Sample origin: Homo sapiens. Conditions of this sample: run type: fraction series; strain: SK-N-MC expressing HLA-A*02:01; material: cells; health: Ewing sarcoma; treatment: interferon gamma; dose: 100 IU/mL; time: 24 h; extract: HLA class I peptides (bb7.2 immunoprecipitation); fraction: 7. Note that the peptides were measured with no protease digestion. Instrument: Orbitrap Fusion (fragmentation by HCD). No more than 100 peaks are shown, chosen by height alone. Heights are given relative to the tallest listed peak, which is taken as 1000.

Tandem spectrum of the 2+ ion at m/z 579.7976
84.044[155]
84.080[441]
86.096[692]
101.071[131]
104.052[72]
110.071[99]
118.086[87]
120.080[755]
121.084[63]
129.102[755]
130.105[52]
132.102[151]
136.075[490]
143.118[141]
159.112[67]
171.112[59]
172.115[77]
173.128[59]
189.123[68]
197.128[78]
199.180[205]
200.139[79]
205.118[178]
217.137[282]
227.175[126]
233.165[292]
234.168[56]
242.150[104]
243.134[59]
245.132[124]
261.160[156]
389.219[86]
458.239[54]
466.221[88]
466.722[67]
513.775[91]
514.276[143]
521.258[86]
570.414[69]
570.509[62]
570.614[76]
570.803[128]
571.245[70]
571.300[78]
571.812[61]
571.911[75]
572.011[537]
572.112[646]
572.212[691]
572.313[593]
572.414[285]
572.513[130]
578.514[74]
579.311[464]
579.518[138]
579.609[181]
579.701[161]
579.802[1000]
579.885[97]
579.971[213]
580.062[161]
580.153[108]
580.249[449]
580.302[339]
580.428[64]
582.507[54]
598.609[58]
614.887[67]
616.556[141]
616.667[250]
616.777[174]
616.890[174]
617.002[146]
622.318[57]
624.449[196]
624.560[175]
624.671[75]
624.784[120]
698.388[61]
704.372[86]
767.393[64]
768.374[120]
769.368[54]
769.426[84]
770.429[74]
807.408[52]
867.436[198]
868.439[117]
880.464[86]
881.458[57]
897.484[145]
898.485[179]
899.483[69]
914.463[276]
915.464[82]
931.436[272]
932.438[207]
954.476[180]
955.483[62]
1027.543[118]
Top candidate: MLFKETGFSV
Conf.: confident
Modified residues: none
Calculated mass: 1157.5791 Da
Mass error: +1.3 ppm
Residues the ladder does not order: K4-G7
Labelled peaks:
ion	m/z
immonium E-18	84.044
immonium K-17	84.080
immonium L/I	86.096
immonium M	104.052
y1	118.086
immonium F	120.080
immonium F M+1	121.084
y2	205.118
a2	217.137
b2	245.132
y9^2	514.276
b9^2	521.258
y7	767.393
b7	807.408
y8	914.463
y8 M+1	915.464
b8	954.476
b8 M+1	955.483
y9	1027.543
Likely co-fragmented peptide: FLQAKFYQL/2 at m/z 579.32, with y1 132.102, b2 261.160, b3 389.219, y5 698.388, y6 769.426, y7 897.484, b7 898.485